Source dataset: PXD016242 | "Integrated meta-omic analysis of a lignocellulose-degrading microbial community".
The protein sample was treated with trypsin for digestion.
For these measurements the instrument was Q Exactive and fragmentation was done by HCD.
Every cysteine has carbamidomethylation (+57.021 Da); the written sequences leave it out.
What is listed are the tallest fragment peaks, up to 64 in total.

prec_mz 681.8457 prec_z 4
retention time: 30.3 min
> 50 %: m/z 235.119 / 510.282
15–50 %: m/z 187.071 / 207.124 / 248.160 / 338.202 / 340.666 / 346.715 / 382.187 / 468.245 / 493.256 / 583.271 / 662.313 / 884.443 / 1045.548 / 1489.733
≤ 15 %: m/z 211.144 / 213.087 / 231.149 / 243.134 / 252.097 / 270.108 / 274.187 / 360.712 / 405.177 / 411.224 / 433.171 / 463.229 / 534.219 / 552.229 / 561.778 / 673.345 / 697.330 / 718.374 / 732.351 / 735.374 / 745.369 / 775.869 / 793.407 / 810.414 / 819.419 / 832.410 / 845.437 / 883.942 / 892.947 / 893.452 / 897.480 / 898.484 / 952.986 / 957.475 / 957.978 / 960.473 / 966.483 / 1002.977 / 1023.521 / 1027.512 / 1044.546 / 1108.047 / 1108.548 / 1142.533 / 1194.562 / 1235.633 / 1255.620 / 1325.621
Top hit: KFPHPIAGNCLPHIDSFLPN(deam)GYTK (high)
Chemical formula: C126H186N32O34S
Calculated mass: 2723.3530 Da
Precursor error: +0.3 ppm
Backbone bonds with an ion: 14 of 23
Source protein: Aspartate-semialdehyde dehydrogenase (asd, A3DE16)
Position in protein: 181-204
Precursor neutral mass: 2723.354 Da
Stretches of unproven order: K1-H4, P5-I6, A7-C10, P12-H13, T23-K24
Fragment annotation:
207.124: internal PH-CO
211.144: internal PI
213.087: internal PN(deam)
235.119: internal PH
248.160: y2
270.108: internal PN(deam)G
340.666: y6++
360.712: b6++
382.187: internal FPH
411.224: y3
433.171: internal PN(deam)GY
463.229: internal PHID
468.245: y4
493.256: b4-NH3
510.282: b4
534.219: internal PN(deam)GYT
561.778: b10++
583.271: y5
662.313: y6-H2O
697.330: internal PHIDSF
735.374: b13++
745.369: y13++
793.407: y7
883.942: b16-H2O++
884.443: b16-NH3++
892.947: b16++
893.452: b16++ 13C
957.475: b17-H2O++
957.978: b17-H2O++ 13C
966.483: b17++
1002.977: y18++
1027.512: y9
1108.047: y20++
1108.548: y20++ 13C
1142.533: y10
1235.633: b11
1255.620: y11
1489.733: y13